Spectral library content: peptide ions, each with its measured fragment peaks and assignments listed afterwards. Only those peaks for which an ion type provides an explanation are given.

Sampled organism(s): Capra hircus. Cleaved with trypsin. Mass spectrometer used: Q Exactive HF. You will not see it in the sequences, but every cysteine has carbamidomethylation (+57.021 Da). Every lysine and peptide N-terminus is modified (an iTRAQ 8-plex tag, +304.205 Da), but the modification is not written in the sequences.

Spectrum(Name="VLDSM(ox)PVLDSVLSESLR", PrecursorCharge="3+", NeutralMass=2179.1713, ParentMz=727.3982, mz_array=[169.13, 175.12, 197.13, 404.28, 517.37, 591.31, 632.39, 701.41, 704.39, 719.42, 803.46, 848.44, 866.45, 890.50, 1005.52, 1118.61], intensity_array=[100, 33, 18, 61, 27, 18, 56, 42, 54, 40, 17, 18, 66, 53, 40, 48], label=["PV-CO internal", "y1+", "PV internal", "b1+", "b2+", "y5+", "b3+", "b4-H2O+", "y6+", "b4+", "y7+", "b5-H2O+", "b5+", "y8+", "y9+", "y10+"])
Match probability: 99%

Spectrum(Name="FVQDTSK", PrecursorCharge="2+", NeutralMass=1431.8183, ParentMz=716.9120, mz_array=[101.07, 305.21, 424.28, 451.32, 452.28, 523.35, 538.34, 551.35, 639.40, 679.40, 754.42, 794.43, 865.44, 882.48, 981.55], intensity_array=[8, 20, 25, 24, 100, 17, 15, 32, 21, 14, 8, 28, 5, 7, 9], label=["immonium Q", "cleaved tag", "a1+", "y1+", "b1+", "a2+", "y2+", "b2+", "y3+", "b3+", "y4+", "b4+", "y5-NH3+", "y5+", "y6+"])
Match probability: 99%

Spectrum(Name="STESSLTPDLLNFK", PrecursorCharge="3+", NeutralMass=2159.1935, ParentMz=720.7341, mz_array=[102.06, 185.09, 201.12, 213.09, 228.13, 305.21, 314.13, 326.17, 392.24, 451.31, 475.28, 493.29, 594.33, 598.38, 604.32, 622.33, 691.35, 695.40, 709.36, 712.42, 768.40, 778.38, 796.39, 825.51, 881.48, 891.47, 909.48, 982.53, 992.52, 1010.53, 1222.61], intensity_array=[7, 16, 7, 100, 6, 17, 12, 45, 21, 58, 10, 14, 7, 38, 6, 33, 19, 12, 27, 42, 16, 60, 62, 15, 13, 19, 36, 6, 25, 31, 20], label=["immonium E", "PD-CO internal", "SL internal", "PD internal", "LN internal", "cleaved tag", "TPD internal", "PDL internal", "b1+", "y1+", "b2-H2O+", "b2+", "a3+", "y2+", "b3-H2O+", "b3+", "b4-H2O+", "y3-NH3+", "b4+", "y3+", "a5+", "b5-H2O+", "b5+", "y4+", "a6+", "b6-H2O+", "b6+", "a7+", "b7-H2O+", "b7+", "b9+"])
Match probability: 99%